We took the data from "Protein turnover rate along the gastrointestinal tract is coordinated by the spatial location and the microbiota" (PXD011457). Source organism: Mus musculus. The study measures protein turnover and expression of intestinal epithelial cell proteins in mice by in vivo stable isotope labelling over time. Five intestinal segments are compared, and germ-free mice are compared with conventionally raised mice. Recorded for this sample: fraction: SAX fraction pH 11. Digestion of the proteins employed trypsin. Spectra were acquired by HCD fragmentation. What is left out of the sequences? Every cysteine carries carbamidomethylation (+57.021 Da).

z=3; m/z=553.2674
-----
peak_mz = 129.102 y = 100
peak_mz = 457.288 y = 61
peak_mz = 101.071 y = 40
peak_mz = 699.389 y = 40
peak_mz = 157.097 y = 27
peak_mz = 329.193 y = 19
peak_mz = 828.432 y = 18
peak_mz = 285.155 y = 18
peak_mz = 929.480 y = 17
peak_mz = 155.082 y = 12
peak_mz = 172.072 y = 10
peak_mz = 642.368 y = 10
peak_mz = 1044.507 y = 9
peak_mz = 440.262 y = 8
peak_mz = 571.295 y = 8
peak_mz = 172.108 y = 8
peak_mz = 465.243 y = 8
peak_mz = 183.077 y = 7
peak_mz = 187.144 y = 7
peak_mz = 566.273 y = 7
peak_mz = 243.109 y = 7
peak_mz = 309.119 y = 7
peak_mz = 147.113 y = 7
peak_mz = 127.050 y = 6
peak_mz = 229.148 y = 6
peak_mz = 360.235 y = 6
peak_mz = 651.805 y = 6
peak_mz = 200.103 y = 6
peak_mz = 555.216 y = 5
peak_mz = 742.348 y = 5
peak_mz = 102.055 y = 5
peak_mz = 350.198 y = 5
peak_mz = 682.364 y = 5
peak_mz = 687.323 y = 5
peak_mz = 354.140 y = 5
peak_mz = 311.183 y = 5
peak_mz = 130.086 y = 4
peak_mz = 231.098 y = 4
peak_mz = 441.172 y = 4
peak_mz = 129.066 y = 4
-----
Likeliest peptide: GVQAGNSDTEGGQPGRK
Conf.: 99%
Not ruled out: none close
Mods: none
Precursor error: -0.7 ppm
Matched intensity: 87%
Bond coverage: 12 of 16
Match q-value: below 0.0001
Protein: Apoptotic chromatin condensation inducer in the nucleus (Acin1, Q9JIX8)
Position in protein: 832-848
Organism: Mus musculus
Precursor neutral mass: 1656.780 Da
What each peak is:
mz,ion
129.102,a2
457.288,y4
101.071,imm Q
699.389,y7
157.097,b2
828.432,y8
285.155,b3
929.480,y9
155.082,PG internal
172.072,GN internal
642.368,y6
1044.507,y10
440.262,y4-NH3
172.108,y3-NH3 2+
465.243,y9 2+
566.273,y11 2+
243.109,AGN internal
147.113,y1
229.148,y4 2+
360.235,y3
651.805,y13 2+
200.103,QA internal
742.348,y15-H2O 2+
102.055,imm E
350.198,y7 2+
682.364,y7-NH3
687.323,y14 2+
311.183,PGR internal
130.086,y1-NH3
231.098,TE internal
129.066,AG internal